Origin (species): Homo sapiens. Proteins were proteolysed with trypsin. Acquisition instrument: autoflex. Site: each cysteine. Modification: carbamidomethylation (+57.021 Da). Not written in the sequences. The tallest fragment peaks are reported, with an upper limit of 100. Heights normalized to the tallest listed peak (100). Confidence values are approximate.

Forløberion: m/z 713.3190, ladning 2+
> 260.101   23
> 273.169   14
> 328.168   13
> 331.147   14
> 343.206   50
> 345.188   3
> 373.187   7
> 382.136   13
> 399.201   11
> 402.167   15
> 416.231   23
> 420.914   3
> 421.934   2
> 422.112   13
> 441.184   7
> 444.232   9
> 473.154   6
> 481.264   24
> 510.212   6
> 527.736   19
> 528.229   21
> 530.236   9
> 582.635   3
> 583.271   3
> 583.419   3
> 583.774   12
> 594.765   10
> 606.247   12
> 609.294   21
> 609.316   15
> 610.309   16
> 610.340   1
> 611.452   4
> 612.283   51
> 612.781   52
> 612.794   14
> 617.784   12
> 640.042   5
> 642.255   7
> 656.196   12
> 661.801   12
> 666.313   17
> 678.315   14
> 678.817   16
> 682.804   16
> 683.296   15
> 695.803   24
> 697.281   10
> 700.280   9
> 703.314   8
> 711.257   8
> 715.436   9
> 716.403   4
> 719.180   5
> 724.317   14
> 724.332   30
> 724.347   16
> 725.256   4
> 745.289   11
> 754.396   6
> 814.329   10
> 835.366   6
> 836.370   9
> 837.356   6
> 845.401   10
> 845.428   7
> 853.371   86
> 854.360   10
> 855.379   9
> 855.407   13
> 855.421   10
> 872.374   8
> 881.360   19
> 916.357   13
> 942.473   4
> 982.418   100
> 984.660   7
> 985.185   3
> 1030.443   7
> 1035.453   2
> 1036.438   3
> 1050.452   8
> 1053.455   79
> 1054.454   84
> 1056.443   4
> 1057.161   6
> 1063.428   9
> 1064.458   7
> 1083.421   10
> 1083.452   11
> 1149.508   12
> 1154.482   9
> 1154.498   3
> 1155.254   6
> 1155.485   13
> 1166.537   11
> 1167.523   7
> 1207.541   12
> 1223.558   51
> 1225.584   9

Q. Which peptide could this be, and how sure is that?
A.
1. AMGLAEEDEHAPR (prob. 99%)

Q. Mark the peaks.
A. {"982.418": "y8", "853.371": "y7", "1054.454": "y9 13C", "1053.455": "y9", "612.781": "y11²⁺ 13C", "612.283": "y11²⁺", "1223.558": "y11", "343.206": "y3", "724.332": "y6", "416.231": "a5", "609.316": "y5", "382.136": "internal DEH", "1149.508": "y10-NH3", "583.774": "y10²⁺", "1083.452": "b10", "1166.537": "y10", "1154.482": "b11", "444.232": "b5", "373.187": "b4", "835.366": "y7-H2O", "1036.438": "y9-NH3", "1035.453": "y9-H2O"}